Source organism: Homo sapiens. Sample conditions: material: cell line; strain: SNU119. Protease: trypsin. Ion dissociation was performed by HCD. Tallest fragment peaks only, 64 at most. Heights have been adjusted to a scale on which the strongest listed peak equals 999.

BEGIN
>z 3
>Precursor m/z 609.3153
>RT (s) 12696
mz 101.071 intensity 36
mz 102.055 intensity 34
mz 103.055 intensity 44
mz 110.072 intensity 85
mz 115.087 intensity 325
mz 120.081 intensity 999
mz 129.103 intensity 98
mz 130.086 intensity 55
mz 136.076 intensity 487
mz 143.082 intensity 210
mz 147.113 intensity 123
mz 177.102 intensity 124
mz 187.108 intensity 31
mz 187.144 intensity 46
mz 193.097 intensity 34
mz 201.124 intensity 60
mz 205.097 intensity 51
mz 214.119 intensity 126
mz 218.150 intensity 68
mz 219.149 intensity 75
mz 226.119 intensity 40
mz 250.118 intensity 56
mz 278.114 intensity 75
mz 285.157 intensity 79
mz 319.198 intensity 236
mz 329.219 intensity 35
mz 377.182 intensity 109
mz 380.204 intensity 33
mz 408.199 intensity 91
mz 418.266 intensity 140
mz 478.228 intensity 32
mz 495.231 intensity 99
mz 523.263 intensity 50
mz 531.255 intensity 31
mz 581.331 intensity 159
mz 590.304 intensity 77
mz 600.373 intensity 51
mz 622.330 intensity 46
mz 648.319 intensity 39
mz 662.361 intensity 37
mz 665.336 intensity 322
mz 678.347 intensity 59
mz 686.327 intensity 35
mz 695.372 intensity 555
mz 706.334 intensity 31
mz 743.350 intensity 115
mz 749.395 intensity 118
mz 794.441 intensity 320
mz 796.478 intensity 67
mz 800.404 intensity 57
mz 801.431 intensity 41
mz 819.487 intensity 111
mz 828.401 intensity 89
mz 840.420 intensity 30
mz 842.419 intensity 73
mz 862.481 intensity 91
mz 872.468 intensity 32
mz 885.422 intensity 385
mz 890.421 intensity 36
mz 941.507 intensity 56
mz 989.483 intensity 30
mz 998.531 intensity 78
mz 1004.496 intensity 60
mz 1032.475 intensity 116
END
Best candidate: [+43.0058]-VAGHSLGYGFVNYVTAK (near certain)
Modifications: carbamylation on the N-terminus
Mass error: +4.5 ppm
Bond coverage: 14 of 16
Taxon: Homo sapiens
Precursor neutral mass: 1824.924 Da
Order not shown by the fragments: G3-H4, L6-G7
Peak labels: Imm-H (110.072), a_1 (115.087), Imm-F (120.081), y_1-H2O (129.103), y_1-NH3 (130.086), Imm-Y (136.076), b_1 (143.082), y_1 (147.113), int(GF-CO) (177.102), y_2-NH3 (201.124), int(GF) (205.097), b_2 (214.119), y_2 (218.150), int(NY-CO) (250.118), int(NY) (278.114), y_3 (319.198), int(VNY) (377.182), a_4 (380.204), b_4 (408.199), y_4 (418.266), int(NYVT) (478.228), b_5 (495.231), y_5 (581.331), b_6-H2O (590.304), b_7 (665.336), y_6-NH3 (678.347), y_6 (695.372), y_7 (794.441), a_8 (800.404), b_8 (828.401), b_16++ (840.420), b_9 (885.422), y_8 (941.507), y_9 (998.531)